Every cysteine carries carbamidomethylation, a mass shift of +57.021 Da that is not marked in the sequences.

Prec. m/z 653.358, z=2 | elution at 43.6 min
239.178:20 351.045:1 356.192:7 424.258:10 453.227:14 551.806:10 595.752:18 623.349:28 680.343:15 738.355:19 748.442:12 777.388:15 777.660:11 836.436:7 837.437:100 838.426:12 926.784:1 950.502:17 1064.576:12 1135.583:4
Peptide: LGANIVN[Deamidated]GLFMR [0.90]
Elemental formula: C58H96N16O16S
Theoretical neutral mass: 1304.6911 Da
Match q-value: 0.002
Order not shown by the fragments: L1-G2, N7-L9, F10-R12
Marked peaks: b4 = 356.192 | y3 = 453.227 | y6 = 738.355 | b9-NH3 = 836.436 | y7 = 837.437 | y8 = 950.502 | y9 = 1064.576 | y10 = 1135.583

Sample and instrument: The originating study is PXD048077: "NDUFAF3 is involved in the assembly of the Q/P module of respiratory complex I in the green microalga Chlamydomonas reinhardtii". The specimen is from Chlamydomonas reinhardtii. Experimental condition: material: purified mitochondria; extract: immunoprecipitation eluate. Digestion of the proteins employed trypsin. MS instrument: Q Exactive.